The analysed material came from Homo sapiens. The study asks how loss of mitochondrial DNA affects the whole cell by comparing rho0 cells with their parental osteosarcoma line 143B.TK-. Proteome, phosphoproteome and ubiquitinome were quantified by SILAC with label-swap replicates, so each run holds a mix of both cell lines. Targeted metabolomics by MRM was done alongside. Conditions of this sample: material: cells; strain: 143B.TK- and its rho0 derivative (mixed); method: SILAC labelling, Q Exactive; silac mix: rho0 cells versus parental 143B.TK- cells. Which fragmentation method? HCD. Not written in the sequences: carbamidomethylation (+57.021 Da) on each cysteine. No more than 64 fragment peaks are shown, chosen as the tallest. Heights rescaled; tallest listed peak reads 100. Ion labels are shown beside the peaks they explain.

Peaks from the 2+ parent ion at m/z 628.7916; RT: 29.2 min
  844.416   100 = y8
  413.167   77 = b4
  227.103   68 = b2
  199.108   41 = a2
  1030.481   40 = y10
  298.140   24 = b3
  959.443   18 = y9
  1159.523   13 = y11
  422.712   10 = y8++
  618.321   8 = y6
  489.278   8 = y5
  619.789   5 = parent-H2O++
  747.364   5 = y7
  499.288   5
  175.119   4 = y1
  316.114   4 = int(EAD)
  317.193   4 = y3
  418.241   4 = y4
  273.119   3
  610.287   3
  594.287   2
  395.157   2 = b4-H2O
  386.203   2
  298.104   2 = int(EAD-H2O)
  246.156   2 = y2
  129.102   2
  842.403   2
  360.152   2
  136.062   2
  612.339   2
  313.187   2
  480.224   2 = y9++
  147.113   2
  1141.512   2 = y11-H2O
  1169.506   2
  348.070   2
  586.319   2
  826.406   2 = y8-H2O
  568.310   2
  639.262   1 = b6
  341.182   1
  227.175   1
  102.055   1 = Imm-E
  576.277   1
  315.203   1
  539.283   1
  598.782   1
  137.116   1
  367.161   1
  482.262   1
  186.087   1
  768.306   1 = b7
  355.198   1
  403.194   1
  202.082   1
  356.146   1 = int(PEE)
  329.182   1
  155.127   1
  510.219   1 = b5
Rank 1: PEADPEEATAAR - high
Formula: C51H81N15O22; Calculated mass: 1255.5681 Da; Bonds covered: 11 of 11; Stretches of unproven order: none